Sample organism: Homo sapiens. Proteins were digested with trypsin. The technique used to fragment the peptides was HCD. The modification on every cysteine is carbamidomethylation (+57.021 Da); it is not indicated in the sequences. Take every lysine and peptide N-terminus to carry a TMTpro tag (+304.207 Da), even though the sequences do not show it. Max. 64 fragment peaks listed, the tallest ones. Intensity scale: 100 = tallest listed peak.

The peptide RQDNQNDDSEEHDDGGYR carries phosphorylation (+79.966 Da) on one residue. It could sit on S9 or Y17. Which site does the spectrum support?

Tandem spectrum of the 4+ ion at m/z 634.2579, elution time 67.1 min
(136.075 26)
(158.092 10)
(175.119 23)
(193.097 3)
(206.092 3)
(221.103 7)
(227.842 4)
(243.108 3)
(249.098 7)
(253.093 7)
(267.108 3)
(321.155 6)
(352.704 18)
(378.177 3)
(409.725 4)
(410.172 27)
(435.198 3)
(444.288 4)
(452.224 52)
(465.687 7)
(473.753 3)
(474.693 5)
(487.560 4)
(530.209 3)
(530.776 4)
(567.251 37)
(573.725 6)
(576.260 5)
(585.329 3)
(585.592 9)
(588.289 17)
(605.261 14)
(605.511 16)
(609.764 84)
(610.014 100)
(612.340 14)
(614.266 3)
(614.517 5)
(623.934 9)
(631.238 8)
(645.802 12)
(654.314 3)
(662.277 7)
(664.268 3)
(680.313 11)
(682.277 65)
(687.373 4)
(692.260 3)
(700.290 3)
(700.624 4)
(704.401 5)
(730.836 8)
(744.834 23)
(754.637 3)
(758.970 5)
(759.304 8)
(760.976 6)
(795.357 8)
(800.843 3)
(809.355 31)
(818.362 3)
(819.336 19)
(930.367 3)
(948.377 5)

S9 is the site: RQDNQNDDS(+79.97)EEHDDGGYR. The observation of y4 at 452.224, y5 at 567.251 and y6 at 682.277 is consistent with S9 and inconsistent with Y17.

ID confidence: near certain, 99%
What each peak is: 136.075 -> imm(Y), 158.092 -> y1-NH3, 175.119 -> y1, 243.108 -> int NQ, 249.098 -> int EH-H2O, 253.093 -> int HD, 267.108 -> int EH, 321.155 -> y2-NH3, 352.704 -> b3++, 378.177 -> y3-NH3, 409.725 -> b4++, 410.172 -> y7++, 435.198 -> y4-NH3, 452.224 -> y4, 465.687 -> y8-H2O++, 473.753 -> b5++, 474.693 -> y8++, 530.209 -> y9-H2O++, 530.776 -> b6++, 567.251 -> y5, 573.725 -> y10-H3PO4++, 588.289 -> b7++, 609.764 -> precursor-H3PO4++++, 610.014 -> precursor-H3PO4++++ 13C, 631.238 -> y11-H3PO4++, 645.802 -> b8++, 664.268 -> y6-H2O, 680.313 -> b9-H3PO4++, 682.277 -> y6, 687.373 -> b3-NH3, 704.401 -> b3, 744.834 -> b10-H3PO4++, 809.355 -> b11-H3PO4++, 819.336 -> y7, 930.367 -> y8-H2O, 948.377 -> y8